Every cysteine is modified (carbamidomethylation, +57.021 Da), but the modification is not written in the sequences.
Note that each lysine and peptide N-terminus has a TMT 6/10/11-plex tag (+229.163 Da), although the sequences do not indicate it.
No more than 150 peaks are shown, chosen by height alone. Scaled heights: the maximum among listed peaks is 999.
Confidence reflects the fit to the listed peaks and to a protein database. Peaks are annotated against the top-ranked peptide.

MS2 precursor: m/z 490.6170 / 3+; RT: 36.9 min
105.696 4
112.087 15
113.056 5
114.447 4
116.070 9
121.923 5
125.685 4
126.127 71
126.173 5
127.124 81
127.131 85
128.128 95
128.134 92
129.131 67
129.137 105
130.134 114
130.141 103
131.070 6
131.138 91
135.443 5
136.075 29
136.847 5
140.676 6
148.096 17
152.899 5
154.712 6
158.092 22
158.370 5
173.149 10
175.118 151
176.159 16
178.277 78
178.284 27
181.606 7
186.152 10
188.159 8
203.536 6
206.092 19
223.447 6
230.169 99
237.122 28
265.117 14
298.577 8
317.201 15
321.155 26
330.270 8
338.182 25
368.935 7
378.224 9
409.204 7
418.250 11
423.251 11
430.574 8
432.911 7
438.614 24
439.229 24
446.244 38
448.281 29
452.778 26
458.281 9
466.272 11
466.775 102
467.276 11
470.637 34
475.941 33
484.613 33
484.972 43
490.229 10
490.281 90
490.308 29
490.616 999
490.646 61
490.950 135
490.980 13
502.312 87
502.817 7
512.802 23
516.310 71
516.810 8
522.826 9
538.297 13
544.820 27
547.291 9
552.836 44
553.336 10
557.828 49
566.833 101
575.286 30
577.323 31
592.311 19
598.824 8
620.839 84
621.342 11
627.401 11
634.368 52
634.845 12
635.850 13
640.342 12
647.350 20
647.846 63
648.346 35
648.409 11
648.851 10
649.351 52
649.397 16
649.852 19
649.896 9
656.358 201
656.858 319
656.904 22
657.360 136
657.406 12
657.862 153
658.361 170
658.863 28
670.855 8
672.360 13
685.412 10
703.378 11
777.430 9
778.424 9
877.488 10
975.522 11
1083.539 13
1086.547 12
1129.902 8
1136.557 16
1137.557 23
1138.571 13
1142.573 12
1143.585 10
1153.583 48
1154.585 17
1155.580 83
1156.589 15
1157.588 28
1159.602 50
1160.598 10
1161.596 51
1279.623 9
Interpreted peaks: 175.118 (y(1)), 338.182 (y(2)), 439.229 (y(3)), 538.297 (y(4)), 448.281 (y(5)²⁺), 512.802 (y(6)²⁺), 577.323 (y(7)²⁺), 317.201 (b(1)), 446.244 (b(2)), 575.286 (b(3)), 466.775 (b(4)²⁺), 516.310 (b(5)²⁺), 566.833 (b(6)²⁺), 158.092 (y(1)-NH3), 321.155 (y(2)-NH3), 557.828 (b(6)-H2O²⁺), 418.250 (a(2)), 547.291 (a(3)), 484.613 (p-H2O³⁺), 490.616 (p³⁺), 112.087 (imm R-NH3), 136.075 (imm Y), 230.169 (whole tag), 126.127 (tag reporter), 127.124 (tag reporter), 127.131 (tag reporter), 128.128 (tag reporter), 128.134 (tag reporter), 129.131 (tag reporter), 129.137 (tag reporter), 130.134 (tag reporter), 130.141 (tag reporter), 131.138 (tag reporter), 467.276 (b(4)²⁺ M+1), 490.950 (p³⁺ M+1), 516.810 (b(5)²⁺ M+1)
Peptide call: SEEKVTYR
Confidence: confident, 99%
Monoisotopic mass: 1468.8291 Da
Precursor mass error: +0.0 ppm
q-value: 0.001
Protein: Complement factor H (CFH, A0A8C0S2A6)
Protein positions: 1015-1022

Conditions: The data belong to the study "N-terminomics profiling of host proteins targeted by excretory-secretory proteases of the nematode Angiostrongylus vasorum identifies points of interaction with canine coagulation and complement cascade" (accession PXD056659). Species listed for the study: Canis lupus familiaris and Angiostrongylus vasorum. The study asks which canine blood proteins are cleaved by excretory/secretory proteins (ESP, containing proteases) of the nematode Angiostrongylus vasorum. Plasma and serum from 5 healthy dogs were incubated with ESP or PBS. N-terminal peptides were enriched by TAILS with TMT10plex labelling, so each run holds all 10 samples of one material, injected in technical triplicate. The sample: material: plasma (citrate); health: healthy; tmt channels: Angiostrongylus vasorum ESP-treated and PBS control, 5 dogs each; extract: post-polymer N-terminal peptides (TAILS). Peptides were produced with trypsin as the protease. The fragmentation method was HCD, and the measurements were made on Orbitrap Fusion Lumos.